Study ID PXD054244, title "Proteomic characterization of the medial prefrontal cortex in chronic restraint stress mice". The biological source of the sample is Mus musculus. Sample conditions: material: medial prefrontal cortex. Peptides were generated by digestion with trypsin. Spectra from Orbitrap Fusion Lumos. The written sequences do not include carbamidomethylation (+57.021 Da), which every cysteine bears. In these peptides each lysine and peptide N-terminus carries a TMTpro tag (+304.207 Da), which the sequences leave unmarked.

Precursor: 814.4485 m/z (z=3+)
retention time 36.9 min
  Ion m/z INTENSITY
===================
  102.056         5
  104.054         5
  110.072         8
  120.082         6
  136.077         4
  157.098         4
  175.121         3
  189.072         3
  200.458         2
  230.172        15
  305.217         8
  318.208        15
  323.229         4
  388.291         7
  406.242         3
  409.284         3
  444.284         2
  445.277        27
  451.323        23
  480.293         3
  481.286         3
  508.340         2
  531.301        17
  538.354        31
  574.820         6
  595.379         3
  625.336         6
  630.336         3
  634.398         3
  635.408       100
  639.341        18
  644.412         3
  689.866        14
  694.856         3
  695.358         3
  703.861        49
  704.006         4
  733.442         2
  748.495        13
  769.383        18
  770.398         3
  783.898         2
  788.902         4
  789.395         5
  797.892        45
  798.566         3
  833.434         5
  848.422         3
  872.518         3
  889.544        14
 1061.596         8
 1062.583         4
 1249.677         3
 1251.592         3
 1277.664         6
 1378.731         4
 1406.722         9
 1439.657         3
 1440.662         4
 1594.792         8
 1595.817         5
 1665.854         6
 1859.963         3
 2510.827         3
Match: RVTLDGDSEEMGVIPSK, 99%
PTMs: only the fixed ones
Elemental formula: C92[13C]14H179N23[15N]4O35S
Calculated mass: 2440.3129 Da
Intensity explained: 73%
Cleavages seen: 11 of 16
From protein: Disks large homolog 2 (Dlg2, Q91XM9)
Location: 583-599
Order not shown by the fragments: R1-D5, G6-D7
Peak assignments:
635.408: y3
703.861: b10²⁺
797.892: b12²⁺
538.354: y2
445.277: b5²⁺
451.323: y1
769.383: b11²⁺
639.341: b9²⁺
531.301: b7²⁺
318.208: y3²⁺
889.544: b5
748.495: y4
1406.722: b10
1061.596: b7
305.217: whole tag
574.820: b8²⁺
1277.664: b9
102.056: immonium E
104.054: immonium M
157.098: int. GV
695.358: b10-H2O²⁺ M+1
1249.677: a9
630.336: b9-H2O²⁺
694.856: b10-H2O²⁺
644.412: b3-NH3
872.518: b5-NH3
189.072: int. MG
444.284: y6-NH3²⁺